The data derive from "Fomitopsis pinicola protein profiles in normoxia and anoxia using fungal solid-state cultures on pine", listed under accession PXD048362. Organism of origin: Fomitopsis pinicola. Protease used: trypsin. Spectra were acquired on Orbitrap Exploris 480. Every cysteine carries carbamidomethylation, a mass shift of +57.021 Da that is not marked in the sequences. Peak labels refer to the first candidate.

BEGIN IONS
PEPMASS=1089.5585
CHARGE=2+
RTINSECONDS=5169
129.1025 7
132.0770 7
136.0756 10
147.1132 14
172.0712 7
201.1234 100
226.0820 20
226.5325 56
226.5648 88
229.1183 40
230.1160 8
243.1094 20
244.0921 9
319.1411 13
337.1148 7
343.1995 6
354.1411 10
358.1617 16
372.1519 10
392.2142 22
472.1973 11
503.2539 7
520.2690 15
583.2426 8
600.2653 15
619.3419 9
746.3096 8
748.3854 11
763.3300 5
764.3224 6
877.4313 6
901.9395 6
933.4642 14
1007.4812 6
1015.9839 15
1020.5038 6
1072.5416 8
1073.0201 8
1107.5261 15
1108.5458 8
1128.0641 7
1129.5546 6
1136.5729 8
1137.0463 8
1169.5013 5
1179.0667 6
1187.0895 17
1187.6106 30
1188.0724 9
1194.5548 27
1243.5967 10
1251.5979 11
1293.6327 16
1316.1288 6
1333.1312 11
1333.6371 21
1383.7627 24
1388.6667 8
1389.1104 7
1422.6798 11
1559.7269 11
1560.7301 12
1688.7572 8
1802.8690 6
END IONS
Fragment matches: 1187.6106: y(11), 1383.7627: y(13), 147.1132: y(1), 319.1411: b(3), 136.0756: Y immonium, 129.1025: y(1)-H2O, 503.2539: b(5), 172.0712: b(2)
Proposed sequence: GNFIAEYPVPSPVYSAIEPK
Certainty: 0.90
Formula: C103H152N22O30
Theoretical neutral mass: 2177.1045 Da
Mass error: -0.9 ppm
Bonds covered: 6 of 19
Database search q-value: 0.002
Observed mass: 2177.102 Da
Order taken from the database: G1-N2, I4-A5, E6-Y7, P8-V9, P10-P19
Looks chimeric with: DIENQYETQITQIEHEVSSSGQEVQSSAK/3 at m/z 1088.84, with 229.1183: b(2), 358.1617: b(3), 392.2142: y(4), 520.2690: y(5), 600.2653: b(5), 619.3419: y(6), 748.3854: y(7), 763.3300: b(6), 933.4642: y(9), 1107.5261: y(11), 1194.5548: y(12), 1293.6327: y(13), 1422.6798: y(14), 1559.7269: y(15)